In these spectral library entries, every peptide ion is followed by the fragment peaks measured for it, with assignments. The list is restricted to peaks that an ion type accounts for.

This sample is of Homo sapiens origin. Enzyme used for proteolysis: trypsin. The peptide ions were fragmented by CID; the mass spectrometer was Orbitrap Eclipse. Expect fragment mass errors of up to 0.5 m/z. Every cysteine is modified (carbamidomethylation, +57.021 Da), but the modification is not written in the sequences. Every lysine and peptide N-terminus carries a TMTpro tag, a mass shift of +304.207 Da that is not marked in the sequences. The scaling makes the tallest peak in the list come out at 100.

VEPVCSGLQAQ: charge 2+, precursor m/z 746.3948
404.3	29.2 [b1+]
533.3	70.0 [b2+]
729.5	100.0 [b4+]
730.4	28.1 [b4+ isotope]
763.3	26.6 [y7+]
889.5	34.5 [b5+]
890.5	24.8 [b5+ isotope]
959.4	41.9 [y9+]
1070.5	36.2 [y10-H2O+]
1088.5	24.1 [y10+]
1146.6	73.1 [b8+]
1147.6	63.9 [b8+ isotope]
1274.6	88.2 [b9+]
1275.6	61.2 [b9+ isotope]
1345.7	35.9 [b10+]
1346.7	30.3 [b10+ isotope]
Certainty: 99%